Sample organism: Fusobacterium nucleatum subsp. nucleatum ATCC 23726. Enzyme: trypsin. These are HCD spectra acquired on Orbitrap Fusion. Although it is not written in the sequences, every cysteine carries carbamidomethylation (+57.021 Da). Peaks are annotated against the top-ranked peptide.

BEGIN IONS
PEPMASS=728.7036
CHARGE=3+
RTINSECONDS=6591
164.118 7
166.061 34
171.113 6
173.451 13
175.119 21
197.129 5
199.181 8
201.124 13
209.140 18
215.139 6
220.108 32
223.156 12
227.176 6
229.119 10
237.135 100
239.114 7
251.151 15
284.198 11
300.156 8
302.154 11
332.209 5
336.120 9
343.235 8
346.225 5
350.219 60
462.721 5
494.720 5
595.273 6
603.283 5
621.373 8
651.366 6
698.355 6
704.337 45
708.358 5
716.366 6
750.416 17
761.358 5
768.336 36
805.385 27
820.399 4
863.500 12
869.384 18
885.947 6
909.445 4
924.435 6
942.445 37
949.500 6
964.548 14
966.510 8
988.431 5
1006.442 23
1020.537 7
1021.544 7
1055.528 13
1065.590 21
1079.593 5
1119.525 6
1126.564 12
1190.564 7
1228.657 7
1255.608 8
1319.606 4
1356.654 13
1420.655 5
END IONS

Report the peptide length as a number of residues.
It contains 19 residues.

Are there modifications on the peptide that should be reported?
Yes. The peptide carries the following: oxidation on M16.

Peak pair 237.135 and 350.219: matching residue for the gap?
Taking the difference yields 113.084, in agreement with leucine or isoleucine (L/I), residue mass 113.084.

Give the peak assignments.
175.119 (y1 +R) | 768.336 (y6) | 869.384 (y7 +T) | 1006.442 (y8 +H) | 1119.525 (y9 +I) | 1190.564 (y10 +A) | 1319.606 (y11 +E) | 1420.655 (y12 +T) | 237.135 (b2 +VH) | 350.219 (b3 +L) | 651.366 (b6 +LGM) | 704.337 (y6-CH4SO) | 805.385 (y7-CH4SO) | 942.445 (y8-CH4SO) | 988.431 (y8-H2O) | 494.720 (y8-H2O²⁺) | 1055.528 (y9-CH4SO) | 1126.564 (y10-CH4SO) | 1255.608 (y11-CH4SO) | 1356.654 (y12-CH4SO) | 332.209 (b3-H2O) | 209.140 (a2) | 284.198 (internal-LLG) | 302.154 (internal-LGM)

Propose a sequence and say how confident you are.
VHLLGMLTEAIHTPFM(+15.99)SDR
Confidence in the match: 0.99

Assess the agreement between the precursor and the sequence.
Taking 728.7029 as the calculated m/z, the error equals +1.0 ppm.